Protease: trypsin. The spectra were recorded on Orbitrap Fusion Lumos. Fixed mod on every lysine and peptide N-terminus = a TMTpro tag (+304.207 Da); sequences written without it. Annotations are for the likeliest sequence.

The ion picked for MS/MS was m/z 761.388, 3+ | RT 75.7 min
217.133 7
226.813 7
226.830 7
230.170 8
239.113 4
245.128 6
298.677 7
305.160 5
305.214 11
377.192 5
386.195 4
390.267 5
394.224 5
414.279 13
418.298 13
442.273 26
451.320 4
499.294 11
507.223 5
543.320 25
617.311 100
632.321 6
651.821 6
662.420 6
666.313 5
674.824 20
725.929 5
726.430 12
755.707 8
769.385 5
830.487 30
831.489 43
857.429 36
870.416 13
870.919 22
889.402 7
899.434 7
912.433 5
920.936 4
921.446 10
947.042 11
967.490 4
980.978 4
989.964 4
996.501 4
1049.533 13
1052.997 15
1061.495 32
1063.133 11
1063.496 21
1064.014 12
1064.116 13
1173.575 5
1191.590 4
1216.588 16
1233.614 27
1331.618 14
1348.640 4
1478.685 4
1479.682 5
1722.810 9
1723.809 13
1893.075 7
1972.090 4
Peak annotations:
ion	m/z
y4	632.321
y6 +PQ	857.429
y9 +GYR	1233.614
y9++	617.311
y10 +N[+0.9840]	1348.640
y10++	674.824
y13++ +PFF	870.416
y14++ +T	920.936
b1 +H	442.273
b2 +T	543.320
b4++ +PF	394.224
b6 +FN[+0.9840]	1049.533
b13++	980.978
y2-NH3	305.160
y7-NH3	996.501
y9-NH3	1216.588
y10-NH3	1331.618
y10-NH3++	666.313
y11-NH3	1478.685
y13-NH3	1722.810
y14-NH3++	912.433
a1	414.279
prec-NH3+++	755.707
int PF-CO	217.133
int PF	245.128
int GYR	377.192
int PFFN[+0.9840]	507.223
whole tag	305.214
y13++ 13C	870.919
y11-NH3 13C	1479.682
y13-NH3 13C	1723.809
Likeliest peptide: HTPFFN[+0.9840]GYRPQFYFR [very strong]
Modified residues: deamidation on N6; Elemental formula: C105[13C]7H149N25[15N]2O25; Monoisotopic mass: 2281.1393 Da; Bonds covered: 8 of 14; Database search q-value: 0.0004; Measured neutral mass: 2281.142 Da; Order not shown by the fragments: P3-F4, G7-R9, P10-Q11, F12-Y13, F14-R15